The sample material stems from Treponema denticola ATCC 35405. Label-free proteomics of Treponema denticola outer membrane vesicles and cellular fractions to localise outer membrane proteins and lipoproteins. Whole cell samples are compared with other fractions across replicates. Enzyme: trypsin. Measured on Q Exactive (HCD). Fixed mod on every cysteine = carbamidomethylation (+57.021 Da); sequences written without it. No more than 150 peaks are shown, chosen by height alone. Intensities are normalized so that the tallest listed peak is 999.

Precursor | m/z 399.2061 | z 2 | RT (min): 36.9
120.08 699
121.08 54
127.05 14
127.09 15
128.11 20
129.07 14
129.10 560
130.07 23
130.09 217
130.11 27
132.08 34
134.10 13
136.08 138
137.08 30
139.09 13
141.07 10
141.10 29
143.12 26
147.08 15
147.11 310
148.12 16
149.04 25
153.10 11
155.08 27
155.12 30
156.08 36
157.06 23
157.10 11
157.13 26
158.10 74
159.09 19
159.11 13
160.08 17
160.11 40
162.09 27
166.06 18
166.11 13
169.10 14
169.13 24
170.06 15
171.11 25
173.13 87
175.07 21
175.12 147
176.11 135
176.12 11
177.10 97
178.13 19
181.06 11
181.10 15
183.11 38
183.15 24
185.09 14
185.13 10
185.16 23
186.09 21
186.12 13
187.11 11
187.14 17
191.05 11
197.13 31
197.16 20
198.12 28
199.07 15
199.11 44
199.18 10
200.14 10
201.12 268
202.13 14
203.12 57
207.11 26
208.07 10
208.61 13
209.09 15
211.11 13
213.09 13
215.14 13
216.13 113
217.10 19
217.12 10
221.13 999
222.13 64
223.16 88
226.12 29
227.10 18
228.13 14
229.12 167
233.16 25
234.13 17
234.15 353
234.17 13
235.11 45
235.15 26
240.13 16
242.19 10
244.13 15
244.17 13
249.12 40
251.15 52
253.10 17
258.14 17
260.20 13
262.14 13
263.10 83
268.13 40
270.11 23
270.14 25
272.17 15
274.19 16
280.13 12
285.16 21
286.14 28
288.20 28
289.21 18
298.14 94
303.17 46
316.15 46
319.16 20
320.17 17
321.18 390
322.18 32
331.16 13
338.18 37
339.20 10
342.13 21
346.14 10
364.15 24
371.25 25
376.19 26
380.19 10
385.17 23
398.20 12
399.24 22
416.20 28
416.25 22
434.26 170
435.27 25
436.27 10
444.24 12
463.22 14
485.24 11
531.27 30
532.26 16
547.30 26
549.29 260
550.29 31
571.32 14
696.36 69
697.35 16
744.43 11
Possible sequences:
#1 TFDLSSK (prob. 99%)
Theoretical neutral mass: 796.3967 Da; Matched intensity: 67%; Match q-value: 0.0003; Protein's organism: Treponema denticola; Precursor neutral mass: 796.398 Da; Residues the ladder does not order: none
Fragment annotation: 120.08 (F immonium), 121.08 (F immonium 13C), 129.10 (y1-H2O), 130.09 (y1-NH3), 130.11 (y1-H2O 13C), 147.08 (SS-CO internal), 147.11 (y1), 148.12 (y1 13C), 157.06 (SS-H2O internal), 173.13 (LS-CO internal), 175.07 (SS internal), 183.11 (LS-H2O internal), 201.12 (LS internal), 202.13 (LS internal 13C), 216.13 (y2-H2O), 217.12 (y2-NH3), 221.13 (a2), 222.13 (a2 13C), 229.12 (DL internal), 234.15 (y2), 235.11 (FD-CO internal), 235.15 (y2 13C), 249.12 (b2), 263.10 (FD internal), 298.14 (DLS-H2O internal), 303.17 (y3-H2O), 316.15 (DLS internal), 321.18 (y3), 322.18 (y3 13C), 346.14 (b3-H2O), 364.15 (b3), 376.19 (FDL internal), 416.25 (y4-H2O), 434.26 (y4), 435.27 (y4 13C), 436.27 (y4 13C2), 463.22 (FDLS internal), 531.27 (y5-H2O), 532.26 (y5-NH3), 549.29 (y5), 550.29 (y5 13C), 696.36 (y6)